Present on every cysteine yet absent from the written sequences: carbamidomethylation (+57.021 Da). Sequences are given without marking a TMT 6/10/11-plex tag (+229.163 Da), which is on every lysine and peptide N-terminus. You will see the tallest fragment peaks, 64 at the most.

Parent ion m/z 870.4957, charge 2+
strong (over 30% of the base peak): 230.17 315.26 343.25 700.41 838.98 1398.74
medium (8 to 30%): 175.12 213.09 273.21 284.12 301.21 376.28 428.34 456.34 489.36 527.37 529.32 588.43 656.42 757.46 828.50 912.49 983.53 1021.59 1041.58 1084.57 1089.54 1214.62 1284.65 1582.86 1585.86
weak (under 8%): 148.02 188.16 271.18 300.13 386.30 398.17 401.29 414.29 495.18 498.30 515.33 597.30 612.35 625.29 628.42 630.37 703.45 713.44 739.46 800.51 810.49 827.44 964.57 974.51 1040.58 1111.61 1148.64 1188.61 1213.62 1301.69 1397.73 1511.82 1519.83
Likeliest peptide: LIAETAPDANNLLR (confident, 99%)
Mods: only the fixed ones
Chemical formula: C73[13C]4H131N20[15N]O24
Theoretical neutral mass: 1738.9780 Da
Share of listed intensity explained: 59%
Backbone bonds with an ion: 11 of 13
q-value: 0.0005
Measured neutral mass: 1738.977 Da
Residues the ladder does not order: P7-D8
Annotated peaks: 175.12 is y1 | 401.29 is y3 | 515.33 is y4 | 700.41 is y6 | 912.49 is y8 | 983.53 is y9 | 1084.57 is y10 | 1213.62 is y11 | 1284.65 is y12 | 1397.73 is y13 | 343.25 is b1 | 456.34 is b2 | 527.37 is b3 | 656.42 is b4 | 757.46 is b5 | 828.50 is b6 | 1040.58 is b8 | 1111.61 is b9 | 271.18 is y2-NH3 | 498.30 is y4-NH3 | 612.35 is y5-NH3 | 739.46 is b5-H2O | 810.49 is b6-H2O | 315.26 is a1 | 428.34 is a2 | 628.42 is a4 | 800.51 is a6 | 213.09 is internal-PD | 284.12 is internal-APD | 300.13 is internal-ANN | 398.17 is internal-PDAN | 625.29 is internal-PDANNL | 230.17 is intact tag

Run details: The protease here was trypsin. Instrument for these spectra: Orbitrap Fusion Lumos.